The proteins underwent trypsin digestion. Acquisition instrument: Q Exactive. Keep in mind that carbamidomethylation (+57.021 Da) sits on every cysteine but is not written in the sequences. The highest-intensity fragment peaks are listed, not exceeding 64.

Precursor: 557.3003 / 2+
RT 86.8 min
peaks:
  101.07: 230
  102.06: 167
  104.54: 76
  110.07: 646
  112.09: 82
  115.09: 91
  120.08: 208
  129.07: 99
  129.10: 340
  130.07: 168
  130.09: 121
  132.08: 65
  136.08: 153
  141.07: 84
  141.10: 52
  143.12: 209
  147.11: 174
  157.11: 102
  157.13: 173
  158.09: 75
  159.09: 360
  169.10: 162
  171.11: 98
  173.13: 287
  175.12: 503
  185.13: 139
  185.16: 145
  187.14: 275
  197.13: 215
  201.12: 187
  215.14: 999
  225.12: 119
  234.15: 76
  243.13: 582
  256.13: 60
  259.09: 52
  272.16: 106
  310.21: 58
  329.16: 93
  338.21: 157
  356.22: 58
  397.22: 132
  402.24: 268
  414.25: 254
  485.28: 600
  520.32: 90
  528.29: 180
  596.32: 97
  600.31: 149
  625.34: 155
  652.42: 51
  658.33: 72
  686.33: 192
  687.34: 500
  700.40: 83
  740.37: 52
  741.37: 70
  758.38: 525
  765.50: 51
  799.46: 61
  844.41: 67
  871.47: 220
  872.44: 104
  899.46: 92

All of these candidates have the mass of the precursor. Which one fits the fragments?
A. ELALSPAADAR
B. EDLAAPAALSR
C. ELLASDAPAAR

C, ELLASDAPAAR. b and y ions matched in the spectrum: 5 for A, 1 for B and 9 for C.

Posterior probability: 99%
Identified fragments: a1 = 102.06, imm R-NH3 = 112.09, int. AP-CO = 141.10, y1-H2O = 157.11, int. LA-CO = 157.13, y1-NH3 = 158.09, int. AP = 169.10, y1 = 175.12, int. LA = 185.13, a2 = 215.14, b2-H2O = 225.12, b2 = 243.13, int. LAS = 272.16, b3-H2O = 338.21, b3 = 356.22, y4-NH3 = 397.22, y4 = 414.25, y5 = 485.28, y6 = 600.31, y7 = 687.34, y8-H2O = 740.37, y8 = 758.38, y9 = 871.47
Looks chimeric with: RGDQTQWVAVQPASK (3+, m/z 557.63): y1 = 147.11, y2 = 234.15, b3 = 329.16, y4 = 402.24, b6 = 686.33, y7 = 700.40, y8 = 799.46